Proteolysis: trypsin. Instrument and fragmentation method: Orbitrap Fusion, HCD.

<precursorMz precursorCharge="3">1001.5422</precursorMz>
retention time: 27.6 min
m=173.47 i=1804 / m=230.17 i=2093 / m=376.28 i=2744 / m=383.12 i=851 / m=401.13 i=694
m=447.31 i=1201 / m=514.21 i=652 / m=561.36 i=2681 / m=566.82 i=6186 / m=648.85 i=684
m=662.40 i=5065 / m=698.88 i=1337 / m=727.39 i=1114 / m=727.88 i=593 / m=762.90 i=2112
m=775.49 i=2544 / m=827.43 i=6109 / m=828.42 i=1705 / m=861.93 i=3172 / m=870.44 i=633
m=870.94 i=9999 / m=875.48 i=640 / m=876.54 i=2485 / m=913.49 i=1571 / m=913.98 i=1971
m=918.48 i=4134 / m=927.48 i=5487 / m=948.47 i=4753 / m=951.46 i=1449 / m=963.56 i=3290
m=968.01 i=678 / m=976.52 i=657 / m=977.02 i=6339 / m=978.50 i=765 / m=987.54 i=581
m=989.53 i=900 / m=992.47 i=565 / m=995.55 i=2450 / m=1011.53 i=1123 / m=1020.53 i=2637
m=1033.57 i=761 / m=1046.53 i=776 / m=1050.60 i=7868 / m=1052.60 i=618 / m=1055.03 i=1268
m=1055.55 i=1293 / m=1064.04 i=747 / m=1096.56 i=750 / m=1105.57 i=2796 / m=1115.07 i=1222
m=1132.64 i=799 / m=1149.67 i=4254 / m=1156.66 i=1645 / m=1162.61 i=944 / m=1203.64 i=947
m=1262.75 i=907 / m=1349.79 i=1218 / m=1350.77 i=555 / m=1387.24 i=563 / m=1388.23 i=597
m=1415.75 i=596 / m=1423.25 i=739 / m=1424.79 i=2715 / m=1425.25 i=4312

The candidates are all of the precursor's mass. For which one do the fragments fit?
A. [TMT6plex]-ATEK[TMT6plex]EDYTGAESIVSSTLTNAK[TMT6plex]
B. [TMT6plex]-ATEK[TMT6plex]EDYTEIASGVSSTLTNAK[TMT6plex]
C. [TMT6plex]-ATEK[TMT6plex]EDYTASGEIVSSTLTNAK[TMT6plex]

A
Matched b and y fragment ions: 22 for A, 16 for B and 18 for C.

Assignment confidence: 0.99
Explained peaks:
whole tag	230.17
y(1)	376.28
y(2)	447.31
y(3)	561.36
b(6)++	566.82
y(4)	662.40
b(8)++	698.88
b(9)++	727.39
b(10)++	762.90
y(5)	775.49
b(11)++	827.43
b(12)-H2O++	861.93
b(12)++	870.94
y(6)	876.54
b(13)-H2O++	918.48
b(13)++	927.48
y(7)	963.56
b(14)-H2O++	968.01
b(14)++	977.02
precursor-H2O+++	995.55
b(15)-H2O++	1011.53
b(15)++	1020.53
y(8)-NH3	1033.57
y(8)	1050.60
b(16)-H2O++	1055.03
b(16)-NH3++	1055.55
b(16)++	1064.04
b(17)-H2O++	1105.57
b(6)	1132.64
y(9)	1149.67
b(18)-NH3++	1162.61
y(10)	1262.75
y(11)	1349.79